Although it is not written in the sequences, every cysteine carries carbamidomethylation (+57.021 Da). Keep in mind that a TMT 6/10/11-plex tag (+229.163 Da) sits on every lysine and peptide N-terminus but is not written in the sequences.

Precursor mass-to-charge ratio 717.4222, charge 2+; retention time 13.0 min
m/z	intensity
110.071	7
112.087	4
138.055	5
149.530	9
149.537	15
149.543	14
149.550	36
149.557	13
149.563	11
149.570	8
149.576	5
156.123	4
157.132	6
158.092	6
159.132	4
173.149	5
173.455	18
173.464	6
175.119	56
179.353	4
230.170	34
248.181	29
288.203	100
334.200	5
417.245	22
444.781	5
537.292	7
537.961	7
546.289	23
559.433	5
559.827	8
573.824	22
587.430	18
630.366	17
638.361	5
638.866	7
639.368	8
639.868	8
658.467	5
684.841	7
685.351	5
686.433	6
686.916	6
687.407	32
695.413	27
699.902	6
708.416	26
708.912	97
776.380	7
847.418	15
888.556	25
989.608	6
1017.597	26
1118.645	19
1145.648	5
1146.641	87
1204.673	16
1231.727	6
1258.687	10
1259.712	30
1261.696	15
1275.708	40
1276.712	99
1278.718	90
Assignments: 175.119 = y1 +R, 288.203 = y2 +L, 417.245 = y3 +E, 546.289 = y4 +E, 776.380 = y6 +TE, 847.418 = y7 +A, 587.430 = b1 +K, 658.467 = b2 +A, 888.556 = b4 +TE, 444.781 = b4²⁺, 1017.597 = b5 +E, 1146.641 = b6 +E, 573.824 = b6²⁺, 630.366 = b7²⁺ +L, 158.092 = y1-NH3, 559.433 = a1, 989.608 = a5, 1118.645 = a6, 708.416 = precursor-H2O²⁺, 708.912 = precursor-NH3²⁺, 112.087 = Imm-R-NH3, 230.170 = whole tag
Peptide: KATEEELR
P(correct): 99%
Chemical formula: C56[13C]8H110N14[15N]2O20
Theoretical neutral mass: 1432.8291 Da
Error: +0.5 ppm
Matched intensity: 49%
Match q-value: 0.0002
Source protein: Adenylate kinase 9 (AK9, Q5TCS8)
Position in protein: 706-713
Species: Homo sapiens

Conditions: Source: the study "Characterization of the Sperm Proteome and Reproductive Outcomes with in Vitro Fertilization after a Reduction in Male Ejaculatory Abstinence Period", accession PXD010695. The sample was taken from Homo sapiens. Experimental condition: material: sperm from semen; clinical group: normal. Cleaved with trypsin. Acquisition details: instrument Orbitrap Fusion, fragmentation HCD.